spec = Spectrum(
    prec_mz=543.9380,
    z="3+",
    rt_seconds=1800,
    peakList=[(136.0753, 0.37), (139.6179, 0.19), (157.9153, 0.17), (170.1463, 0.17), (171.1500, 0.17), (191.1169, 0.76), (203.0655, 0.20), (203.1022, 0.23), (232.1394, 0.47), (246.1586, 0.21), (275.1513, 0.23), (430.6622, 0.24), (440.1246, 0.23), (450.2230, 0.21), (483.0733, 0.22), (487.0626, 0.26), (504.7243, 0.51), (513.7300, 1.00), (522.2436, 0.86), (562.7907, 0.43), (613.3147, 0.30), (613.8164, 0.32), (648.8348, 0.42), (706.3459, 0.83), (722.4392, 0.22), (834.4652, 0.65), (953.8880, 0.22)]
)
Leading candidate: AFDATELGRAPGPDGR [90%]
Formula: C69H108N22O24
Calculated monoisotopic mass: 1628.7907 Da
Explained intensity: 35%
Bonds covered: 5 of 15
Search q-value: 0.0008
Protein: Glyoxalase/bleomycin resistance protein/dioxygenase (MSMEI_5530, I7FL00)
Position in protein: 28-43
Organism: Mycolicibacterium smegmatis
Measured neutral mass: 1628.792 Da
Peak annotations: 191.12 = a2, 232.14 = y2, 562.79 = y11 2+, 613.31 = y12 2+, 613.82 = y12 2+ isotope, 648.83 = y13 2+, 706.35 = y14 2+

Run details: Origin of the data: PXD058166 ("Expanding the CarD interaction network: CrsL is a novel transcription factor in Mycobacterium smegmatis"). The sample under study is from Mycolicibacterium smegmatis. Conditions of this sample: material: cells; genotype: CarD-FLAG; treatment: anhydrotetracycline induction; dose: 1 ng/mL anhydrotetracycline; time: stationary phase (24 h); medium: Middlebrook 7H9 with 0.2% glycerol and 0.05% Tween 80; extract: anti-FLAG immunoprecipitation eluate. Digestion protease: trypsin. Peptides were fragmented with HCD and the spectra were recorded on Orbitrap Fusion Lumos.